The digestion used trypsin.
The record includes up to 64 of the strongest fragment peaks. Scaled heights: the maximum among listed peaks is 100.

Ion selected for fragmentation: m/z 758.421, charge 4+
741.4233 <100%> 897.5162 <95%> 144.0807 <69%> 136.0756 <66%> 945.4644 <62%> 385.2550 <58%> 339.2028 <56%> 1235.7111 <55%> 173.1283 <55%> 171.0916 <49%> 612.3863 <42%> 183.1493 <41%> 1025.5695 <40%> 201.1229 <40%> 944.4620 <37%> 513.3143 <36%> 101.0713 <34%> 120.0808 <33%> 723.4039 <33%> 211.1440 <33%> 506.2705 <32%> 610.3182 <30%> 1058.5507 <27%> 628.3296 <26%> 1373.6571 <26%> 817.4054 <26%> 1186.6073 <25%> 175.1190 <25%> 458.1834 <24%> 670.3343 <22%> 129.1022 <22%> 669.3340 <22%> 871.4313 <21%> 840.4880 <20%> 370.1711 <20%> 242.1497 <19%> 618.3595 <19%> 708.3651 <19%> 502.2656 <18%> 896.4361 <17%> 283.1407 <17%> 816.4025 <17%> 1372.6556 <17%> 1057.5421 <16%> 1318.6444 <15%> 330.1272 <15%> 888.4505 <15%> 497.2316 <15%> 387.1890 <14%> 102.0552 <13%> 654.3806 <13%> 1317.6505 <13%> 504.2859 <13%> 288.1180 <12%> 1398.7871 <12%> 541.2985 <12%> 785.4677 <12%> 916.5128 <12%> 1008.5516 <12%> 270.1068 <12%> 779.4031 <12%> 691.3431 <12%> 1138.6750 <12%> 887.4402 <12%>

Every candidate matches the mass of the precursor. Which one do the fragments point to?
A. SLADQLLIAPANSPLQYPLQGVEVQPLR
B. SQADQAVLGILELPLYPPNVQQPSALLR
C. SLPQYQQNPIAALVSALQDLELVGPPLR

A; SLADQLLIAPANSPLQYPLQGVEVQPLR. Matched b and y ions per candidate: 15 for A, 1 for B and 3 for C.

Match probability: 99%
Fragment matches: y1 = 175.1190; y3 = 385.2550; y4 = 513.3143; y5 = 612.3863; y7 = 840.4880; y8 = 897.5162; y9 = 1025.5695; y10 = 1138.6750; y11 = 1235.7111; y11++ = 618.3595; y12 = 1398.7871; b2 = 201.1229; b4 = 387.1890; b6 = 628.3296; b7 = 741.4233; y9-NH3 = 1008.5516; y9-H2O++ = 504.2859; b5-H2O = 497.2316; b6-H2O = 610.3182; b7-H2O = 723.4039; a2 = 173.1283; int(PL-CO) = 183.1493; int(PL) = 211.1440; int(QL) = 242.1497; int(PAN) = 283.1407; int(PLQ) = 339.2028; int(PANS) = 370.1711; int(PLQY) = 502.2656; imm. Q = 101.0713; imm. E = 102.0552; imm. Y = 136.0756